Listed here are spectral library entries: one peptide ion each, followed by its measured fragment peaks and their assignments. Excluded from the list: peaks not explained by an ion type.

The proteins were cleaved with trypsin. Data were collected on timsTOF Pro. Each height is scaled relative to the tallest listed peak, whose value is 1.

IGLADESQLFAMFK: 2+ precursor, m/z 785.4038
284.194 | 0.22 b3
294.179 | 0.24 y2
355.232 | 0.09 b4
357.175 | 0.09 int. GLAD
425.221 | 0.34 y3
452.250 | 0.12 b5-H2O
458.221 | 0.08 int. ESQL
460.163 | 0.07 int. DESQ
470.257 | 0.09 b5
496.257 | 0.57 y4
599.304 | 0.14 b6
643.324 | 0.81 y5
686.335 | 0.08 b7
756.409 | 0.51 y6
796.387 | 0.09 b8-H2O
814.390 | 0.23 b8
884.465 | 0.35 y7
927.475 | 0.18 b9
971.498 | 1.00 y8
1074.548 | 0.07 b10
1100.542 | 0.49 y9
1215.569 | 0.44 y10
1216.567 | 0.62 y10 isotope
1268.596 | 0.08 y11-H2O
1286.603 | 0.83 y11
1399.690 | 0.19 y12
1456.716 | 0.27 y13
1569.795 | 0.81 precursor
Probability: 0.99

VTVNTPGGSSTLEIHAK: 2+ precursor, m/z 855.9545
282.181 | 0.10 b3-H2O
297.155 | 0.02 int. TVN-H2O
315.167 | 0.04 int. TVN
355.211 | 0.04 y3
414.231 | 0.06 b4
416.211 | 0.06 int. TVNT
468.289 | 0.04 y4
487.287 | 0.03 a5
497.268 | 0.21 b5-H2O
498.257 | 0.03 b5-NH3
515.279 | 0.28 b5
590.309 | 0.02 y12-NH3 2+
594.329 | 0.01 b6-H2O
597.330 | 0.05 y5
640.332 | 0.03 y13-H2O 2+
640.836 | 0.04 y13-NH3 2+
706.358 | 0.08 y14 2+
710.423 | 0.02 y6
747.384 | 0.08 b15 2+
755.892 | 0.06 y15 2+
811.468 | 0.02 y7
847.445 | 0.13 precursor-NH3 2+
898.497 | 0.03 y8
1042.555 | 0.04 y10
1099.568 | 0.09 y11
1196.624 | 1.00 y12
1297.672 | 0.25 y13
1393.694 | 0.16 y14-H2O
1411.717 | 0.06 y14
1593.800 | 0.02 y16-H2O
1710.897 | 0.55 precursor
Probability: 0.99

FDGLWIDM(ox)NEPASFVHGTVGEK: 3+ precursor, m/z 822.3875
263.099 | 0.03 b2
320.122 | 0.29 b3
333.174 | 0.05 y3
405.211 | 0.20 y8-NH3 2+
413.722 | 0.03 y8 2+
433.206 | 0.11 b4
472.217 | 0.05 int. DGLW
590.311 | 0.10 y6
591.289 | 0.12 a5
601.281 | 0.05 b5-H2O
614.818 | 0.09 y12 2+
615.320 | 0.10 y12 2+ isotope
619.285 | 0.21 b5
704.376 | 0.06 a6
727.370 | 0.17 y7
732.367 | 0.10 b6
826.436 | 0.05 y8
847.384 | 0.04 b7
915.424 | 0.04 y17-NH3 2+
1060.541 | 0.03 y10
1228.633 | 0.18 y12
1339.665 | 0.06 y13-H2O
1618.751 | 0.14 y15
1733.773 | 0.69 y16
1846.860 | 0.60 y17
1968.936 | 0.09 y18-CH4SO
2014.920 | 0.12 y18-H2O
2032.935 | 1.00 y18
2203.054 | 0.13 y20
2465.144 | 0.28 precursor
Probability: 0.99